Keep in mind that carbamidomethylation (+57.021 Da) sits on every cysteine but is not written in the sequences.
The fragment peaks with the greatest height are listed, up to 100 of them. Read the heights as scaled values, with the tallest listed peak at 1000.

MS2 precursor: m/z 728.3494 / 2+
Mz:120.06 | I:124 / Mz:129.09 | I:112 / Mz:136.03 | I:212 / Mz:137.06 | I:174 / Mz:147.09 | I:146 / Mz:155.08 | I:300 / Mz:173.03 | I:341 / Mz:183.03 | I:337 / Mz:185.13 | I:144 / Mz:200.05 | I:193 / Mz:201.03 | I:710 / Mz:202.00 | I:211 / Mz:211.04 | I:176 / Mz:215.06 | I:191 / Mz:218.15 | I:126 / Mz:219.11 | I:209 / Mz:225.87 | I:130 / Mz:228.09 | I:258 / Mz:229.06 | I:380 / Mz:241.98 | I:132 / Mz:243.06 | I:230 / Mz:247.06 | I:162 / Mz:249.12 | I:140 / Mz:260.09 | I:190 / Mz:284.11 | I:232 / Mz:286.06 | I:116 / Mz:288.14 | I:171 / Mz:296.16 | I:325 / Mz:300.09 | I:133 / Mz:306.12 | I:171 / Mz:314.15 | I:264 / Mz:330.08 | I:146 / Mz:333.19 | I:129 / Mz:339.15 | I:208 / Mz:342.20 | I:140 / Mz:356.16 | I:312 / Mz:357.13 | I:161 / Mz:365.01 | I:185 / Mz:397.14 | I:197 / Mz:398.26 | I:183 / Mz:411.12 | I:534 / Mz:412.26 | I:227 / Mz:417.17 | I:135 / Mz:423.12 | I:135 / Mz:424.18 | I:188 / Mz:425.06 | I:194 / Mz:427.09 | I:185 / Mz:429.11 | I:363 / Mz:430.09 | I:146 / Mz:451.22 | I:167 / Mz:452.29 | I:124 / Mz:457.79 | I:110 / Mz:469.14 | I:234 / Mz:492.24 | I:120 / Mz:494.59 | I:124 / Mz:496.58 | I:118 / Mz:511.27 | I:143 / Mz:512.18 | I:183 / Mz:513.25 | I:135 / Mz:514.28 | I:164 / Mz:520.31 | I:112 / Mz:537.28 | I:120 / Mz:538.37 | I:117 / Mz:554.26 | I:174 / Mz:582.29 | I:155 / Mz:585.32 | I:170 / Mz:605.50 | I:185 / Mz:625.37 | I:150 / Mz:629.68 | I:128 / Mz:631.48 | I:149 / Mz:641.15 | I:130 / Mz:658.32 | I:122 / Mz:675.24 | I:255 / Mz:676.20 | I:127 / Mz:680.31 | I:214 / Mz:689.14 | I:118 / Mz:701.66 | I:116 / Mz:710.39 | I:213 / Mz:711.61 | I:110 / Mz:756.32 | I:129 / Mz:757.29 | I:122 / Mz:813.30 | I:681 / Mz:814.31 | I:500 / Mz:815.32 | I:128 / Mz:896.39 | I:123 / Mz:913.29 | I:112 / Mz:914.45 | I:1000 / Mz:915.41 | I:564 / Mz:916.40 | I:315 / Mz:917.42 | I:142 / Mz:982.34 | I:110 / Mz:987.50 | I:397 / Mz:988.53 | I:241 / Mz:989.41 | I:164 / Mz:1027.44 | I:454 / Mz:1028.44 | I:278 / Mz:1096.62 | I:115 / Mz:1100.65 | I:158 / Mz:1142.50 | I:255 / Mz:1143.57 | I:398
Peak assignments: 155.08 = y1 +K[+8.0142]; 284.11 = y2 +E; 397.14 = y3 +L; 512.18 = y4 +D; 641.15 = y5 +E; 756.32 = y6 +D; 813.30 = y7 +G; 914.45 = y8 +T; 457.79 = y8^2; 1027.44 = y9 +L; 1142.50 = y10 +D; 201.03 = b2 +EA; 314.15 = b3 +L; 429.11 = b4 +D; 896.39 = y8-H2O; 183.03 = b2-H2O; 296.16 = b3-H2O; 411.12 = b4-H2O; 173.03 = a2; 286.06 = a3; 514.28 = a5 or y9^2; 430.09 = b4 iso1; 915.41 = y8 iso1; 1028.44 = y9 iso1
Match: EALDLTGDEDLEK[+8.0142]
P(correct): 99%
Modified residues: a heavy SILAC label on K13 | Elemental formula: C54[13C]6H98N12[15N]2O27 | Calculated monoisotopic mass: 1454.6868 Da | Intensity explained: 37% | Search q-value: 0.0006 | Protein: 20S rRNA accumulation protein 4 (TSR4, P25040) | Position in protein: 265-277 | Observed mass: 1454.684 Da | Order taken from the database: E1-A2

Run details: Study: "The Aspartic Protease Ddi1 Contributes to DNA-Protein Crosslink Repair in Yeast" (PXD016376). Sample organism: Saccharomyces cerevisiae. The sample: material: chromatin fraction. The protein sample was treated with trypsin for digestion. Instrument: Orbitrap Fusion, HCD. The fragment scans are low resolution (about ±0.5 m/z).